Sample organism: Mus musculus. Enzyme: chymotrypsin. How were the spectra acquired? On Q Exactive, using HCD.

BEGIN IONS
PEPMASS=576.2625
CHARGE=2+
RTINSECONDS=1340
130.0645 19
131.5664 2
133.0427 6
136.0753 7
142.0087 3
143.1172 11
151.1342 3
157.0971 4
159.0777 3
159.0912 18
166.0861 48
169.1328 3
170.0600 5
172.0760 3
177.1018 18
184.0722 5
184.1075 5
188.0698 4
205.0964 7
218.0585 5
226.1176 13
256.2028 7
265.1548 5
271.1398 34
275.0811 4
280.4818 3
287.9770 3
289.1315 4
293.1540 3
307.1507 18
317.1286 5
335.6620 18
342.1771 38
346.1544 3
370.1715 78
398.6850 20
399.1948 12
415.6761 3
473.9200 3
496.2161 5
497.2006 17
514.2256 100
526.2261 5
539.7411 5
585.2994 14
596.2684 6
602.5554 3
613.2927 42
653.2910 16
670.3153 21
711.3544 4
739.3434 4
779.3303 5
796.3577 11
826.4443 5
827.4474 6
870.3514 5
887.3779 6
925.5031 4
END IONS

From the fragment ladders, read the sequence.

A neutral mass of 1150.510 Da follows from the precursor at m/z 576.2625 with charge 2+.

In the b series, reading runs from the N-terminus and begins at a proton (1.007):
b1 157.0971: +156.0898 = V with the terminal +57.02
b2 271.1398: +114.0427 = N
b3 342.1771: +71.0373 = A
b4 399.1948: +57.0177 = G
b5 514.2256: +115.0308 = D
b6 613.2927: +99.0671 = V
b7 670.3153: +57.0226 = G
Going from the last b ion to the whole peptide (MH+ minus water): 463.19 = an unread stretch

The steps fix (+57.02)-VNAGDVG[463.19], where a mass stands for residues that they leave open.

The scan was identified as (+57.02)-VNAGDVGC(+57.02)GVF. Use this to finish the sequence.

463.19: C(+57.02)GVF, 463.189 by calculation
Peptide mass: 1150.508 Da (calculated).

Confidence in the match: very likely
Fragment matches: 166.0861 y1 | 265.1548 y2 | 157.0971 b1 | 271.1398 b2 | 342.1771 b3 | 399.1948 b4 | 514.2256 b5 | 613.2927 b6 | 670.3153 b7 | 496.2161 b5-H2O | 497.2006 b5-NH3 | 596.2684 b6-NH3 | 653.2910 b7-NH3 | 585.2994 a6 | 218.0585 internal GC(+57.02) | 275.0811 internal GC(+57.02)G | 317.1286 internal VGC(+57.02) | 133.0427 immonium C(cam)